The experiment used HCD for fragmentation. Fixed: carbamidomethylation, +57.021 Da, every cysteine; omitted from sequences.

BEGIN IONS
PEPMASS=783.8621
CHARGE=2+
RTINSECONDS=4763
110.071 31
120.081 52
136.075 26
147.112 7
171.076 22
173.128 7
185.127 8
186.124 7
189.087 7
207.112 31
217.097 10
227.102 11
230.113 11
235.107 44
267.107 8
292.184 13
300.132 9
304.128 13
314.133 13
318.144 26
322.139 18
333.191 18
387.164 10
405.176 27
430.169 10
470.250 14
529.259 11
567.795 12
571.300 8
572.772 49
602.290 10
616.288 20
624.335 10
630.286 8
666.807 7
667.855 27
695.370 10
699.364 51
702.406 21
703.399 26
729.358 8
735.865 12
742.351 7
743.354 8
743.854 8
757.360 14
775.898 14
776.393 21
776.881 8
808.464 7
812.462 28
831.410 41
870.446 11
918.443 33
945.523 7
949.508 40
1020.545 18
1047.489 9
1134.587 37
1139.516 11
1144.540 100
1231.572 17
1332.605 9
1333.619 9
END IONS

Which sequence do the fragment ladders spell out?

A neutral mass of 1565.710 Da follows from the precursor at m/z 783.8621 with charge 2+.

Beginning at water plus a proton (19.018), read the y ions from the C-terminus:
y1 147.112: +128.094 = K
y2 333.191: +186.079 = W
y3 470.250: +137.059 = H
y4 571.300: +101.050 = T
y6 831.410: +260.110 = a mass that would fit L/I + M(+15.99), or P + Y
y7 918.443: +87.033 = S
y8 1047.489: +129.046 = E
y9 1144.540: +97.051 = P
y10 1231.572: +87.032 = S
y11 1332.605: +101.033 = T
Gap from the last y ion to MH+: 234.11 = a mass that would fit A + Y, or F + S, or H + P

Putting the steps together: <234.11>TSPES<260.110>THWK. This is not a full sequence.

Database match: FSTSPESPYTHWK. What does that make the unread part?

234.11 = FS (calculated 234.100)
260.110 = PY (calculated 260.116)
Total: 1565.715 Da calculated, 1565.710 Da from the precursor.

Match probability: 0.99
Peak labels:
| m/z | ion |
|---|---|
| 110.071 | immonium H |
| 120.081 | immonium F |
| 136.075 | immonium Y |
| 147.112 | y1 |
| 171.076 | internal-ST-H2O |
| 189.087 | internal-ST |
| 207.112 | a2 |
| 217.097 | b2-H2O |
| 227.102 | internal-PE |
| 235.107 | b2 |
| 314.133 | internal-SPE |
| 318.144 | b3-H2O |
| 333.191 | y2 |
| 405.176 | b4-H2O |
| 470.250 | y3 |
| 571.300 | y4 |
| 572.772 | y9++ |
| 616.288 | y10++ |
| 666.807 | y11++ |
| 831.410 | y6 |
| 918.443 | y7 |
| 1047.489 | y8 |
| 1144.540 | y9 |
| 1231.572 | y10 |
| 1332.605 | y11 |
| 1333.619 | y11 isotope |